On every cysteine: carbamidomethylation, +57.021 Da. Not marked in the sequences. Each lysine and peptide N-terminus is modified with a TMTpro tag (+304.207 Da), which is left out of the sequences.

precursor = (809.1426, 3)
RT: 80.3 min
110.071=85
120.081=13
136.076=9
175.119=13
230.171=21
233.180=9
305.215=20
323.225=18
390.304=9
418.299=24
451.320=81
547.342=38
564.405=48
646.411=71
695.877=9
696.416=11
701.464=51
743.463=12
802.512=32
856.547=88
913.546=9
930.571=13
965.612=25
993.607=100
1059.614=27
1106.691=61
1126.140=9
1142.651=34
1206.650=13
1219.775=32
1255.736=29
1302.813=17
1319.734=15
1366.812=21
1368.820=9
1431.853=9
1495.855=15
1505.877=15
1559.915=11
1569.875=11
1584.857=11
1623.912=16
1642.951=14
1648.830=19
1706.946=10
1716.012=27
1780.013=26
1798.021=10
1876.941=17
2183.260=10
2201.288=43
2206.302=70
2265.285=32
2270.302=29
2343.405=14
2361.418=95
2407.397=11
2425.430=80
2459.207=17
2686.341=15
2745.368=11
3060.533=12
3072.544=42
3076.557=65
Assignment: IEVPLHLLM[+15.9949]EQTHLK - firm, 99%
Mods: oxidation on M9
Formula: C98[13C]14H187N23[15N]4O29S
Calculated monoisotopic mass: 2424.4060 Da
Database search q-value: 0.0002
Observed mass: 2424.406 Da
Residues the ladder does not order: none
Peak assignments:
- imm H, 110.07
- whole tag, 305.22
- a1, 390.30
- b1, 418.30
- y1, 451.32
- b2, 547.34
- y2, 564.41
- b3, 646.41
- y3, 701.46
- b4, 743.46
- y4, 802.51
- b5, 856.55
- y5-NH3, 913.55
- y5, 930.57
- a6, 965.61
- b6, 993.61
- y6, 1059.61
- b7, 1106.69
- y7-CH4SO, 1142.65
- y7, 1206.65
- b8, 1219.78
- y8-CH4SO, 1255.74
- b9-CH4SO, 1302.81
- y8, 1319.73
- b9, 1366.81
- y9-CH4SO, 1368.82
- b10-CH4SO, 1431.85
- b10, 1495.86
- y10-CH4SO, 1505.88
- b11-CH4SO, 1559.92
- y10, 1569.88
- b11, 1623.91
- b12-H2O, 1706.95
- y12-CH4SO, 1716.01
- y12, 1780.01
- b13-CH4SO, 1798.02
- precursor, 2425.43

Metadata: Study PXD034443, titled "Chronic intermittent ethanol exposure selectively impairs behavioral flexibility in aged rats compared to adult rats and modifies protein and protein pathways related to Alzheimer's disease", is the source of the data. The sample derives from Rattus norvegicus. The sample: material: hippocampus; time: young adult (8 weeks old at start); tmt mix: ethanol gavage and water gavage rats; fraction: 11. Peptides were produced with trypsin as the protease. For these measurements the instrument was Q Exactive HF.